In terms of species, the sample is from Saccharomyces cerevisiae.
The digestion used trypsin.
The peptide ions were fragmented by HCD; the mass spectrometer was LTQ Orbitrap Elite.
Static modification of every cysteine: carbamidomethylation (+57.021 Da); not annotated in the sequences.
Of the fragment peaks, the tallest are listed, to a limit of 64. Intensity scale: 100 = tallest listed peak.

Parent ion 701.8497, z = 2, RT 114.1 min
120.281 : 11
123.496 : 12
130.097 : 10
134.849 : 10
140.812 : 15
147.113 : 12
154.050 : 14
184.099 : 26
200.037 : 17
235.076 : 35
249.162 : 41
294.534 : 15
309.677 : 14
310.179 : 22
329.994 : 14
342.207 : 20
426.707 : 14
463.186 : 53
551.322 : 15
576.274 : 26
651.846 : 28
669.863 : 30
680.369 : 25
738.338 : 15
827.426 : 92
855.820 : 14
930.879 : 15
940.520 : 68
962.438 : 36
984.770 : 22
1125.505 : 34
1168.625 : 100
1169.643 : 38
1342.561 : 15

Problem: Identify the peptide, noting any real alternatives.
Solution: SM[Oxidation]K[Succinyl]LFEQLYK
ID confidence: fairly high
Lower-ranked matches: nothing close

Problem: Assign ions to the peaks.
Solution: 147.113 is y1, 235.076 is b2, 310.179 is y2, 342.207 is internal-K[Succinyl]L, 463.186 is b3, 551.322 is y4, 576.274 is b4, 680.369 is y5, 827.426 is y6, 940.520 is y7, 962.438 is b7-H2O, 1168.625 is y8